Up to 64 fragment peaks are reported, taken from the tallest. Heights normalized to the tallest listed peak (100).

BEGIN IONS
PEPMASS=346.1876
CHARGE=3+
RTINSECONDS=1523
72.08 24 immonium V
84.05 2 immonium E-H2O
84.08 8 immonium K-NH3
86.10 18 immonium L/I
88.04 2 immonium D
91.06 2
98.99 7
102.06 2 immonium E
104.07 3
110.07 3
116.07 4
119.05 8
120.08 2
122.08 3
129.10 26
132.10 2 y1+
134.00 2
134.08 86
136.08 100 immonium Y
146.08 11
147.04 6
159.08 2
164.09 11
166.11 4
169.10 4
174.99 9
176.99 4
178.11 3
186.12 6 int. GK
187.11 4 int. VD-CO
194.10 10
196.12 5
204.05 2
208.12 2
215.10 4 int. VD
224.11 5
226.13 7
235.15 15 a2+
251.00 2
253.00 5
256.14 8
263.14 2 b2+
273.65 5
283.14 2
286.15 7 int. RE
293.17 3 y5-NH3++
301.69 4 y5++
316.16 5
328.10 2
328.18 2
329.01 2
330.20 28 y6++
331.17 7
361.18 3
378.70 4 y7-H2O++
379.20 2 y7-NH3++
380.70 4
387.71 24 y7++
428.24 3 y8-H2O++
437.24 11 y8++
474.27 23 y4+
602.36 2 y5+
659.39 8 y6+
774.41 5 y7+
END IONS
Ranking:
  YVDGKGREL (0.99)
Modified residues: none
Formula: C45H73N13O15
Monoisotopic mass: 1035.5349 Da
Error: +5.8 ppm
Explained intensity: 53%
Bond coverage: 6 of 8
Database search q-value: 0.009
Species: Homo sapiens
Measured neutral mass: 1035.541 Da
Order not fixed by the main ion series: G6-E8

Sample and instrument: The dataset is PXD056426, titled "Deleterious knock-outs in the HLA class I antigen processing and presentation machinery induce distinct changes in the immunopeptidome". Organism: Homo sapiens. Conditions of this sample: strain: HAP1; material: cultured cells; extract: HLA class I immunopeptides (W6/32 immunoprecipitation). No protease was added before measurement. Mass spectrometer Q Exactive HF, fragmentation HCD.